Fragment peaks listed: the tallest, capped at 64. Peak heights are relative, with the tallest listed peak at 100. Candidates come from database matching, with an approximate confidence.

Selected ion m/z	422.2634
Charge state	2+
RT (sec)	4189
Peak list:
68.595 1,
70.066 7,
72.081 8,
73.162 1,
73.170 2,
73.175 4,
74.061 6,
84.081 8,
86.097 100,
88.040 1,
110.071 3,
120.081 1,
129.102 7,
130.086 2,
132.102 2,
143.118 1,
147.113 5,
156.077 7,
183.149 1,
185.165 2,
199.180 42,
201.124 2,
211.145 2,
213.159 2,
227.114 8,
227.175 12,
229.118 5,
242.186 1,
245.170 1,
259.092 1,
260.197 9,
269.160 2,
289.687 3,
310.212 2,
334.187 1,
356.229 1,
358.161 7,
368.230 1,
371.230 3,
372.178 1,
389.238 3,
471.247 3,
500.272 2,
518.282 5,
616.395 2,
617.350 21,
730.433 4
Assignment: LLVEELK
Probability correct: 0.99
Next best: none close
Modified residues: none | Formula: C39H70N8O12 | Precursor mass error: +1.1 ppm | Share of listed intensity explained: 81% | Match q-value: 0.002 | From protein: Costars family protein v1g158749 (v1g158749, A7RHL5) | Protein positions: 9-15 | Measured neutral mass: 842.512 Da | Order not shown by the fragments: none
What each peak is: 72.081 [V immonium]; 84.081 [K-17 immonium]; 86.097 [L/I immonium]; 129.102 [y1-18]; 130.086 [y1-17]; 147.113 [y1]; 185.165 [int LV-28]; 199.180 [a2]; 201.124 [int VE-28]; 213.159 [int LV]; 227.175 [b2]; 229.118 [int VE]; 242.186 [y2-18]; 259.092 [int EE]; 260.197 [y2]; 358.161 [int VEE]; 371.230 [y3-18]; 372.178 [int EEL]; 389.238 [y3]; 471.247 [int LVEE]; 500.272 [y4-18]; 518.282 [y4]; 617.350 [y5]; 730.433 [y6]

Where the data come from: The sample under study is from Nematostella vectensis. Protease for the digest: trypsin. The spectra come from Q Exactive, and fragmentation was by HCD.